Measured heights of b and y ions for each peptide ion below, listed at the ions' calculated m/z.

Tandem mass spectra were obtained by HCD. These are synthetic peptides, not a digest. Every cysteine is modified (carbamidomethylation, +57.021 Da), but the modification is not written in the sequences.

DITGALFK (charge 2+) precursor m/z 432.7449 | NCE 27
147.113 4 y1
229.118 21 b2
294.181 18 y2
318.689 2 y6++
330.166 2 b3
407.265 5 y3
478.302 4 y4
535.324 19 y5
636.372 100 y6

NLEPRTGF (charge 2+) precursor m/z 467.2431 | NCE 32
166.086 3 y1
228.134 13 b2
289.158 3 y5++
357.177 7 b3
480.257 2 y4
577.309 100 y5
706.352 29 y6
819.436 3 y7

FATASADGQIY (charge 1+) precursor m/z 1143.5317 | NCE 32
182.081 33 y1
219.113 88 b2
295.165 17 y2
320.160 100 b3
391.198 53 b4
478.230 48 b5
549.267 38 b6
664.294 95 b7
849.374 62 b9
962.458 30 b10

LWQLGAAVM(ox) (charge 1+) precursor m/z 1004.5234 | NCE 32
166.053 44 y1
265.122 45 y2
300.171 62 b2
336.159 20 y3
407.196 12 y4
428.229 100 b3
464.217 14 y5
541.313 19 b4
577.301 24 y6
598.335 19 b5
669.372 28 b6
705.360 9 y7
740.409 32 b7
839.477 11 b8

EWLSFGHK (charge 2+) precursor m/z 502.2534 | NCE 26
147.113 7 y1
284.172 7 y2
316.129 22 b2
341.193 22 y3
344.692 20 y6++
429.201 5 b7++
429.213 5 b3
437.732 8 y7++
488.262 30 y4
575.294 100 y5
688.378 62 y6
857.394 2 b7
874.457 2 y7

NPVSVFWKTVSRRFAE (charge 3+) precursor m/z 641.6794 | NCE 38
148.060 19 y1
212.103 8 b2
219.098 5 y2
311.171 9 b3
432.738 2 y7++
483.262 4 y8++
522.267 2 y4
547.309 9 y9++
640.349 22 y10++
678.368 2 y5
713.883 46 y11++
763.417 21 y12++
806.933 100 y13++
856.468 38 y14++
904.994 5 y15++

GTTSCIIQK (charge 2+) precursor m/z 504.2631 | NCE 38
147.113 100 y1
159.076 29 b2
275.171 40 y2
388.255 41 y3
501.340 22 y4
661.370 30 y5
748.402 47 y6
849.450 29 y7

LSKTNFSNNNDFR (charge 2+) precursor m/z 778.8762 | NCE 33
175.119 14 y1
201.123 5 b2
322.187 100 y2
329.218 8 b3
430.266 17 b4
437.214 4 y3
544.309 4 b5
551.257 6 y4
665.300 10 y5
678.818 27 y11++
691.377 5 b6
722.334 18 y12++
778.409 44 b7
866.375 58 y7
892.452 2 b8
1013.444 37 y8
1127.486 50 y9
1228.534 69 y10
1235.565 5 b11
1356.629 5 y11
1443.661 2 y12

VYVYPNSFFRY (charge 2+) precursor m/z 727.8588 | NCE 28
263.139 75 b2
338.182 1 y2
362.207 40 b3
465.727 19 y7++
485.251 2 y3
525.271 3 b4
547.259 15 y8++
632.319 2 y4
719.351 4 y5
833.394 5 y6
930.447 100 y7
1093.510 43 y8
1192.579 30 y9
1355.642 2 y10

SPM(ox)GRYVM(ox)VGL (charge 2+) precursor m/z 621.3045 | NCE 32
132.102 11 y1
185.092 7 b2
189.123 24 y2
288.192 11 y3
332.127 2 b3
354.660 3 b6++
404.195 22 b7++
435.227 5 y4
477.712 100 b8++
527.246 11 b9++
545.250 6 b5
555.757 7 b10++
577.788 12 y10++
708.313 6 b6
807.382 27 b7
853.460 1 y7
910.482 14 y8
954.417 42 b8
1053.486 7 b9
1057.517 8 y9
1110.507 7 b10

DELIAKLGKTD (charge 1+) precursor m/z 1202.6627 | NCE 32
245.077 42 b2
358.161 100 b3
420.209 7 y4
471.245 47 b4
533.293 4 y5
542.282 26 b5
661.388 19 y6
732.425 11 y7
783.461 26 b7
840.483 6 b8
968.578 5 b9

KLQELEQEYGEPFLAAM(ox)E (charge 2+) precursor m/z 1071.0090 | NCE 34
148.060 2 y1
242.186 2 b2
295.096 100 y2
366.133 41 y3
370.245 7 b3
437.170 17 y4
499.287 7 b4
550.254 11 y5
609.804 2 b10++
612.372 10 b5
674.325 4 b11++
722.851 3 b12++
741.414 13 b6
794.375 27 y7
796.386 4 b13++
852.928 1 b14++
869.473 9 b7
998.515 14 b8
1161.579 10 b9
1218.600 6 b10
1347.643 22 b11
1591.764 1 b13

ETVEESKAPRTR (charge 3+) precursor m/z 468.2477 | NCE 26
231.098 10 b2
265.164 2 y4++
300.682 6 y5++
330.166 1 b3
364.730 4 y6++
408.246 24 y7++
459.209 1 b4
472.767 54 y8++
537.289 100 y9++
586.823 92 y10++
614.812 1 b11++
637.347 13 y11++

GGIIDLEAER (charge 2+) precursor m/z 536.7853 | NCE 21
175.119 4 y1
228.134 52 b3
304.162 5 y2
341.218 27 b4
375.199 14 y3
423.222 24 y7++
456.245 14 b5
479.764 11 y8++
504.241 27 y4
569.329 9 b6
617.325 25 y5
698.372 5 b7
732.352 100 y6
769.409 2 b8
845.436 60 y7
898.452 2 b9